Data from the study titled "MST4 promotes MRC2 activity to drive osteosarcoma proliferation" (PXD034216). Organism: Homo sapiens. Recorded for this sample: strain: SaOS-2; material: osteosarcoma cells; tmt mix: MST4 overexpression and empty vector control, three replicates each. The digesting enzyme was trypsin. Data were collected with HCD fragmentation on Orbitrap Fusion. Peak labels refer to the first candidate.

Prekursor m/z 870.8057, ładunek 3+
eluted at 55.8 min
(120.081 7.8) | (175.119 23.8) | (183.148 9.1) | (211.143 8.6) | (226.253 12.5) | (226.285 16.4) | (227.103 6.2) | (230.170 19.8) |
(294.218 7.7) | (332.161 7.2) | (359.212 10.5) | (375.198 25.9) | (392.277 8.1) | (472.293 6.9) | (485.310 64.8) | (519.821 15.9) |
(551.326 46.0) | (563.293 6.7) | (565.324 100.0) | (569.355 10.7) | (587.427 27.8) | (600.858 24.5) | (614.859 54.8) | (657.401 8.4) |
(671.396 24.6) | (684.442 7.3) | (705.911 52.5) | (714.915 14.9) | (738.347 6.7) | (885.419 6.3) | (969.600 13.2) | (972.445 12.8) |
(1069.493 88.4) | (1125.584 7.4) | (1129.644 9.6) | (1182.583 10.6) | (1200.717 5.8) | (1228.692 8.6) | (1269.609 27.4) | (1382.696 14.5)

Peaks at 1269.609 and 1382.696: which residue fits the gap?
Peak-to-peak difference 113.087; matches leucine or isoleucine (L/I), residue mass 113.084.

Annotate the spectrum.
175.119 = y(1); 375.198 = y(3); 738.347 = y(6); 885.419 = y(7); 972.445 = y(8); 1069.493 = y(9); 1182.583 = y(10); 1269.609 = y(11); 1382.696 = y(12); 587.427 = b(1); 294.218 = b(1)++; 392.277 = b(3)++; 969.600 = b(5); 485.310 = b(5)++; 1129.644 = b(6); 565.324 = b(6)++; 1228.692 = b(7); 614.859 = b(7)++; 671.396 = b(8)++; 714.915 = b(9)++; 705.911 = b(9)-H2O++; 1200.717 = a(7); 183.148 = int. IP-CO; 211.143 = int. IP; 332.161 = int. PSF; 120.081 = imm(F); 230.170 = intact tag

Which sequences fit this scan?
[+229.1629]-K[+229.1629]PVADC[+57.0215]VISIPSFFTDAER 0.99